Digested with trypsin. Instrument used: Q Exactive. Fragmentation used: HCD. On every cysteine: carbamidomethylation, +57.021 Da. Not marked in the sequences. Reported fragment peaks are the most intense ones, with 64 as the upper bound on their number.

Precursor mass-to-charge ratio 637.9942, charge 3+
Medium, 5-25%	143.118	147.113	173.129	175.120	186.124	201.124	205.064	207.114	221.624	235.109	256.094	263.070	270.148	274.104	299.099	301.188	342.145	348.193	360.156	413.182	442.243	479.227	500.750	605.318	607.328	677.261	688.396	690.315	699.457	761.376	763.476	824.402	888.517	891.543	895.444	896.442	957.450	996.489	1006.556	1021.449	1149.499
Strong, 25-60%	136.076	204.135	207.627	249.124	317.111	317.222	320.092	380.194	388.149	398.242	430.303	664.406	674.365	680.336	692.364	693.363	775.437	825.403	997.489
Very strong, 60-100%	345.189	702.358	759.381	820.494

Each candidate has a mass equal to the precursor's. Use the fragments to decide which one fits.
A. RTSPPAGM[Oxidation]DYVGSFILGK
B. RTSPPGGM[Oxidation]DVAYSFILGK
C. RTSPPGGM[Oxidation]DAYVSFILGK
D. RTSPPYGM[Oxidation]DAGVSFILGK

D. Per candidate, the matched b and y ions number 10 for A, 9 for B, 11 for C and 18 for D.

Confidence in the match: almost certain
Fragment assignments: 136.08 -> immonium Y | 147.11 -> y1 | 186.12 -> y2-H2O | 204.14 -> y2 | 205.06 -> int(GM[Oxidation]) | 207.11 -> int(SF-CO) | 221.62 -> b4^2 | 235.11 -> int(SF) | 263.07 -> int(M[Oxidation]D) | 270.15 -> b5^2 | 317.22 -> y3 | 320.09 -> int(GM[Oxidation]D) | 345.19 -> b3 | 348.19 -> int(SFI) | 380.19 -> b7^2 | 430.30 -> y4 | 442.24 -> b4 | 664.41 -> y6 | 674.37 -> a6 | 677.26 -> int(PPYGM[Oxidation]D) | 702.36 -> b6 | 759.38 -> b7 | 763.48 -> y7 | 820.49 -> y8 | 891.54 -> y9 | 957.45 -> b9-CH4SO | 1006.56 -> y10 | 1021.45 -> b9 | 1149.50 -> b11